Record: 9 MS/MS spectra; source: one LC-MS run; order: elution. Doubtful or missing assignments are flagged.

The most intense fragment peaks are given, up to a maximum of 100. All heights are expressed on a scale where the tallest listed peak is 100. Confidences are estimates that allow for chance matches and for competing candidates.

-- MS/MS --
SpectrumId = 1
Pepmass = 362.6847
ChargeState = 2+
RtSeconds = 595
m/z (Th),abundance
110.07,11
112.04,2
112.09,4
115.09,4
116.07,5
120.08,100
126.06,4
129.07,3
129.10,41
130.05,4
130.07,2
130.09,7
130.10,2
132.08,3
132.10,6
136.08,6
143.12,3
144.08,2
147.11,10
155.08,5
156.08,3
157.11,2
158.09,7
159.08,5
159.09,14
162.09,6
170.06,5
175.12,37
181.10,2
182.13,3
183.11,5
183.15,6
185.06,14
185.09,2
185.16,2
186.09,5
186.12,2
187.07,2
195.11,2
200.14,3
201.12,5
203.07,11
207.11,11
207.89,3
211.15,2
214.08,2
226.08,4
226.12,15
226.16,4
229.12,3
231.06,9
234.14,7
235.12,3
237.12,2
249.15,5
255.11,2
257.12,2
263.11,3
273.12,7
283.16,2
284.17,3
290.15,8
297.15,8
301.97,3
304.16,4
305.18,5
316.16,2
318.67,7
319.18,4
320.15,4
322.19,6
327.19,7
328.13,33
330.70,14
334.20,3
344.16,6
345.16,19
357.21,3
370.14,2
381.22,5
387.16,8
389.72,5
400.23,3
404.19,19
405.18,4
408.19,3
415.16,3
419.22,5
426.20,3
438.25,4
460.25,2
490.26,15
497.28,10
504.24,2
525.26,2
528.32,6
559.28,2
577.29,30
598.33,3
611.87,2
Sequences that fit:
  FSANASK 0.95
Interpreted peaks: imm. F at 120.08, y1-H2O at 129.10, y1-NH3 at 130.09, y1 at 147.11, a2 at 207.11, y2 at 234.14, y5-NH3^2+ at 237.12, internal SAN-H2O at 255.11, internal ANA at 257.12, internal SAN at 273.12, y3 at 305.18, internal SANA at 344.16, y4 at 419.22, y5 at 490.26, y6 at 577.29

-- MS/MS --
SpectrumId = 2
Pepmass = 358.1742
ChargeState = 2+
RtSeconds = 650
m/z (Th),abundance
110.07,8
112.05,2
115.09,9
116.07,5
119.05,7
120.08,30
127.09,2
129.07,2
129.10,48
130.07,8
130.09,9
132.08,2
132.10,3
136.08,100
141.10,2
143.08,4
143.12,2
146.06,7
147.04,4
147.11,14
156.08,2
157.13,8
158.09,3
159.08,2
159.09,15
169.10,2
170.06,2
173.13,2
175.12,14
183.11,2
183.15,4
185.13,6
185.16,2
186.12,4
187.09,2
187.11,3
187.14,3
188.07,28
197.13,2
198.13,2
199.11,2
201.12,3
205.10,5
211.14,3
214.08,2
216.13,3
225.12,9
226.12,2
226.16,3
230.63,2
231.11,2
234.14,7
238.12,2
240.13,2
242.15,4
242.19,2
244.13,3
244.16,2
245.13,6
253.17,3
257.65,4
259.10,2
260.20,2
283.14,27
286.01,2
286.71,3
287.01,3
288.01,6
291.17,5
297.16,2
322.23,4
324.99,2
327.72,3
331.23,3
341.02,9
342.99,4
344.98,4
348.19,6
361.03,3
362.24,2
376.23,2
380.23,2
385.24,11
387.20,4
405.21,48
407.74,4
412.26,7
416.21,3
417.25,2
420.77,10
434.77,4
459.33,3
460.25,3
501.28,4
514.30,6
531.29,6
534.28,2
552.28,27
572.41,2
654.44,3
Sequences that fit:
  YFGGGSK 0.98
Interpreted peaks: imm. F at 120.08, y1-H2O at 129.10, y1-NH3 at 130.09, imm. Y at 136.08, y1 at 147.11, internal FG at 205.10, y2-H2O at 216.13, y2 at 234.14, internal GGGS at 259.10, a2 at 283.14, y3 at 291.17, y4 at 348.19, y5-H2O at 387.20, y5 at 405.21, y6 at 552.28

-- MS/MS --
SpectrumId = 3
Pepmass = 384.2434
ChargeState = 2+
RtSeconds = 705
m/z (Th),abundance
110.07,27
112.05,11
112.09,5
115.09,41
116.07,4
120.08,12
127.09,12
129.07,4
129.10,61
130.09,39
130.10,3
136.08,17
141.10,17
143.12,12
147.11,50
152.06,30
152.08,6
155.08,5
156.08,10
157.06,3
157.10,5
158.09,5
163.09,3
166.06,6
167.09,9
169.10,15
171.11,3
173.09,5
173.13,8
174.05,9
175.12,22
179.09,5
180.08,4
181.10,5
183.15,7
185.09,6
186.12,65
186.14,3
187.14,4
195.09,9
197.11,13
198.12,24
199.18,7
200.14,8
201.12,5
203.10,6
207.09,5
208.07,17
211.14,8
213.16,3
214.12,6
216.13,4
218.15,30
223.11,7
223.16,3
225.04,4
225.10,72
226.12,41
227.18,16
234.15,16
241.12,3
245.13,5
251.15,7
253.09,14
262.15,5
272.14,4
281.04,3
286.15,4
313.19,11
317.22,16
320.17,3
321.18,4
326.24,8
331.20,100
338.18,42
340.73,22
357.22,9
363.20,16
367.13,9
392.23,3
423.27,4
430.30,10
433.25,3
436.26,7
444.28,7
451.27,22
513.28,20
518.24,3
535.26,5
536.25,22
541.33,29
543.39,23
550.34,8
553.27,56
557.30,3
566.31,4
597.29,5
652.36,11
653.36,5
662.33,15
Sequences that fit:
  SHLLVAK 0.95
Interpreted peaks: imm. H at 110.07, y1-H2O at 129.10, y1-NH3 at 130.09, y1 at 147.11, a2 at 197.11, y2-H2O at 200.14, y2-NH3 at 201.12, b2-H2O at 207.09, y2 at 218.15, b2 at 225.10, y3 at 317.22, b3-H2O at 320.17, internal LLV at 326.24, b3 at 338.18, y6^2+ at 340.73, a4 at 423.27, y4 at 430.30, b4-H2O at 433.25, b4 at 451.27, y5 at 543.39, b5 at 550.34

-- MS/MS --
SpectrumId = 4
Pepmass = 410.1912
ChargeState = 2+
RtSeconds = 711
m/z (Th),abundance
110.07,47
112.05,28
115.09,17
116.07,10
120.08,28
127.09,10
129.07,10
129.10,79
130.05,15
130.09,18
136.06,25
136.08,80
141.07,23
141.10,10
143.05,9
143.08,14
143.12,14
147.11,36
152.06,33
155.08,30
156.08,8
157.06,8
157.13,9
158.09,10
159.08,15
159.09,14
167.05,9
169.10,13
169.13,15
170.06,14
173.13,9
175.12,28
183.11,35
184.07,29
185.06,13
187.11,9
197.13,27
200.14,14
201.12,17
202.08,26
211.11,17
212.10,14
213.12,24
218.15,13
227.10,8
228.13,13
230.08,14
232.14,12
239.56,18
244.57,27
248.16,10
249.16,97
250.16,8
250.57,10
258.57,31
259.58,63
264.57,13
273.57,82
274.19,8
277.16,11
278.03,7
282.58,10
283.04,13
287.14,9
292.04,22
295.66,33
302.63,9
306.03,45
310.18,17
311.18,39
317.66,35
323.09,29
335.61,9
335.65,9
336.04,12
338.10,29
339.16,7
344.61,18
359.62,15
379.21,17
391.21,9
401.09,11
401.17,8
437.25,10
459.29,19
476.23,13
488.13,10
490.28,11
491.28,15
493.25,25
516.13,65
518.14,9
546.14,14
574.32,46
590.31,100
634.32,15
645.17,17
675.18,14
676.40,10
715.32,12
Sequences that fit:
  NDPNFGR 0.80
Interpreted peaks: imm. F at 120.08, y1-NH3 at 158.09, y1 at 175.12, a2 at 202.08, b2 at 230.08, y2 at 232.14, y5-NH3^2+ at 287.14, y5^2+ at 295.66, y3 at 379.21, y4-NH3 at 476.23, y4 at 493.25, y5 at 590.31

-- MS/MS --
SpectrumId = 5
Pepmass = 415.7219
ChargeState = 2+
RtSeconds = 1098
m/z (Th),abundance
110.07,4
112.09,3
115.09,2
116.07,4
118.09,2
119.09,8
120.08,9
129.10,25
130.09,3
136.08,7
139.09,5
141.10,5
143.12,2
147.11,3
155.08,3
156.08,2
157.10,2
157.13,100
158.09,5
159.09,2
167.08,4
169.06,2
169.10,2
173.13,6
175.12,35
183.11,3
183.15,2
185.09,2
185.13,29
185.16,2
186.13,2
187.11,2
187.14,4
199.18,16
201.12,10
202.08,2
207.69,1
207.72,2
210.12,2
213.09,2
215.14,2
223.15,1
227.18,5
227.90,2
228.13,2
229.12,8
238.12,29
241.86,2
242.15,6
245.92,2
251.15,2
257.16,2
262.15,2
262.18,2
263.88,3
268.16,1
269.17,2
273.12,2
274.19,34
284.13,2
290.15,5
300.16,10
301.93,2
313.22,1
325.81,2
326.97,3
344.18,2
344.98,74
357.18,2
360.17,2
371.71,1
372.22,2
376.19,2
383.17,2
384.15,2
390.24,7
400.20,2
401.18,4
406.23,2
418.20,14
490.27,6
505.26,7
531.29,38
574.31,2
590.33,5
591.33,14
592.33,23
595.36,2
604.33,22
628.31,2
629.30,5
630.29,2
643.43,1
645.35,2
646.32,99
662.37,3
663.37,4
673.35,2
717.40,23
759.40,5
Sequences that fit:
  ALDLQDR 0.95
Interpreted peaks: imm. R-NH3 at 112.09, a2 at 157.13, y1-NH3 at 158.09, y1 at 175.12, b2 at 185.13, internal LD-CO at 201.12, internal LD at 229.12, internal LQ at 242.15, y2-NH3 at 273.12, y2 at 290.15, b3 at 300.16, internal DLQ at 357.18, y3-H2O at 400.20, y3-NH3 at 401.18, y3 at 418.20, y4 at 531.29, y5-H2O at 628.31, y5 at 646.32, y6 at 759.40

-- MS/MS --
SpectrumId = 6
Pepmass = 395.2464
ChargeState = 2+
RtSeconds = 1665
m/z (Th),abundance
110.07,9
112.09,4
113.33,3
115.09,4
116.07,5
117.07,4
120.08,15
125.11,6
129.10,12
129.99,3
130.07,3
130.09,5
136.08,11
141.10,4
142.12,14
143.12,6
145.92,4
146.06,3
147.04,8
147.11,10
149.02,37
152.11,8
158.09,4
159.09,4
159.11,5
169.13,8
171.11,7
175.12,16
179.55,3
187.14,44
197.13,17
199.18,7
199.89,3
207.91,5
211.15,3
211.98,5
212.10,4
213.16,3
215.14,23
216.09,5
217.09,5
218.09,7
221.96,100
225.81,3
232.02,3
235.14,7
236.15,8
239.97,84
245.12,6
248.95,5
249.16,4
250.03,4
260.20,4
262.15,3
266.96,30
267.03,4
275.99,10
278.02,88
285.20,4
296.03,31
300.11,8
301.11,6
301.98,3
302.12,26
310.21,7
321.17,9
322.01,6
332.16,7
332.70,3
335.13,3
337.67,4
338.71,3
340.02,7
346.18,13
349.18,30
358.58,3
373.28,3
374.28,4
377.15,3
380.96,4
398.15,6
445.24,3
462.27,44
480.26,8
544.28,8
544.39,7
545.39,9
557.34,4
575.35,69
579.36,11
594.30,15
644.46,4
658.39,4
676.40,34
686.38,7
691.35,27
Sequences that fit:
  LTLLSSR 0.95
Interpreted peaks: imm. R-NH3 at 112.09, y1-NH3 at 158.09, y1 at 175.12, a2 at 187.14, b2-H2O at 197.13, b2 at 215.14, y2-NH3 at 245.12, y2 at 262.15, b3-H2O at 310.21, y3-NH3 at 332.16, y3 at 349.18, y4-NH3 at 445.24, y4 at 462.27, y5-H2O at 557.34, y5 at 575.35, y6-H2O at 658.39, y6 at 676.40

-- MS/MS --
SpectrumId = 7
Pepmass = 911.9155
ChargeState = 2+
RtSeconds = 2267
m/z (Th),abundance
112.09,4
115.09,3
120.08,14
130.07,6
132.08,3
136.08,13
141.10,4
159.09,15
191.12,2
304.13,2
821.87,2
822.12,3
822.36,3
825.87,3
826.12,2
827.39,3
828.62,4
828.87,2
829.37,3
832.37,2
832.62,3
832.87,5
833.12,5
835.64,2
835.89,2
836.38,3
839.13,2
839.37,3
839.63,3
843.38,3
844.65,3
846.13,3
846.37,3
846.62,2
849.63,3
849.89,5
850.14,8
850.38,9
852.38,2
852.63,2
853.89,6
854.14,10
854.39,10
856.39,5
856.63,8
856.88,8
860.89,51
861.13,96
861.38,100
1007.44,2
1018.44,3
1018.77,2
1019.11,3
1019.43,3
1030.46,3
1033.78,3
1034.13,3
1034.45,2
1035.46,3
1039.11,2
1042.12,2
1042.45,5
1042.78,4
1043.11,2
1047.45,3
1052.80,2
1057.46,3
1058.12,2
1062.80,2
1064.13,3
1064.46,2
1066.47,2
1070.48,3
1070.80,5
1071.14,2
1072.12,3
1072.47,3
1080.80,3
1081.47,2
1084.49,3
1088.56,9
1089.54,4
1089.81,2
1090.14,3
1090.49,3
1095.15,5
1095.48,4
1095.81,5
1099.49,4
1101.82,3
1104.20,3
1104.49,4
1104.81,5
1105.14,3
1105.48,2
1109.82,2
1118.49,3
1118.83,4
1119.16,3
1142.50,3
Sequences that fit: none found

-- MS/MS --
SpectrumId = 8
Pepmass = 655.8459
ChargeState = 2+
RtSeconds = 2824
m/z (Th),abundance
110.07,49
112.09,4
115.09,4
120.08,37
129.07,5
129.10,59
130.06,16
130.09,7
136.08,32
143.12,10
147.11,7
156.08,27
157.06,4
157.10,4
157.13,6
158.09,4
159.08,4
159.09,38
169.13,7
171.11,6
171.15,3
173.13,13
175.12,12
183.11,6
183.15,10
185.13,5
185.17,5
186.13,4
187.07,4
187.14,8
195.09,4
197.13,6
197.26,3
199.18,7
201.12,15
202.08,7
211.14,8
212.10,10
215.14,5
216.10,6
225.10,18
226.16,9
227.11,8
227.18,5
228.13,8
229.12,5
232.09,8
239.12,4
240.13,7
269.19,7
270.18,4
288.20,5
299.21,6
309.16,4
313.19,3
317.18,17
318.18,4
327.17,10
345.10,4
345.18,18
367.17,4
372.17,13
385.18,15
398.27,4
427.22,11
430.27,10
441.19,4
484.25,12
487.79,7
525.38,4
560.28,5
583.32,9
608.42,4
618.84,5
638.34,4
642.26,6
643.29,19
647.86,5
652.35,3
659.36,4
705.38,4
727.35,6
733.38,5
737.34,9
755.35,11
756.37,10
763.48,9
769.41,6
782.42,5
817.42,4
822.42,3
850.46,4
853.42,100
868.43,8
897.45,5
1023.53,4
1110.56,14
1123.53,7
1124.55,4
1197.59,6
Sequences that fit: unknown

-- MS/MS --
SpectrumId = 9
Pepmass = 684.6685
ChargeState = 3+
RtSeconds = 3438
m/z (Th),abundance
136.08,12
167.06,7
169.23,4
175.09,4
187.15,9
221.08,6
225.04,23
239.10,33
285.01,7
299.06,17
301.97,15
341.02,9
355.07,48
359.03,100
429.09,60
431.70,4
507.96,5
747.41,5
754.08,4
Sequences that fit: no confident match

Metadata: Protease for the digest: trypsin. Precursors were fragmented using HCD; instrument: Q Exactive.